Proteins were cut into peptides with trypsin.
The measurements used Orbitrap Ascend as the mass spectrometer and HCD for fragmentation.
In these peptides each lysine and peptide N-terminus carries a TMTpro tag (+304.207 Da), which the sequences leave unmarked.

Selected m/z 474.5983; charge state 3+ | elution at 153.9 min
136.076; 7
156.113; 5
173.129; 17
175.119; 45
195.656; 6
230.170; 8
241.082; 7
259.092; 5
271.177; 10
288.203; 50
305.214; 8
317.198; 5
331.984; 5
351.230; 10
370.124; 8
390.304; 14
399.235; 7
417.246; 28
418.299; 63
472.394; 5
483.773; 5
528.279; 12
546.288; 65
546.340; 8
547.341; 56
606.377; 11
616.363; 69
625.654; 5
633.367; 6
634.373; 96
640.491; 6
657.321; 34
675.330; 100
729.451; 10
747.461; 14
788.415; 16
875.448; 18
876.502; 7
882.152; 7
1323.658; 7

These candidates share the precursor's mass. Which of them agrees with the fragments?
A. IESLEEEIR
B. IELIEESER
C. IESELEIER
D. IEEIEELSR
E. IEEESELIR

A
Match counts for b and y ions: 12 for A, 4 for B, 9 for C, 4 for D and 5 for E.

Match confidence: 0.99
Ion assignments:
| m/z | ion |
|---|---|
| 175.12 | y1 |
| 288.20 | y2 |
| 417.25 | y3 |
| 546.29 | y4 |
| 675.33 | y5 |
| 788.42 | y6 |
| 875.45 | y7 |
| 418.30 | b1 |
| 547.34 | b2 |
| 634.37 | b3 |
| 747.46 | b4 |
| 876.50 | b5 |
| 271.18 | y2-NH3 |
| 399.24 | y3-H2O |
| 528.28 | y4-H2O |
| 657.32 | y5-H2O |
| 616.36 | b3-H2O |
| 729.45 | b4-H2O |
| 390.30 | a1 |
| 606.38 | a3 |
| 241.08 | internal-EE-H2O |
| 259.09 | internal-EE |
| 305.21 | tag ion |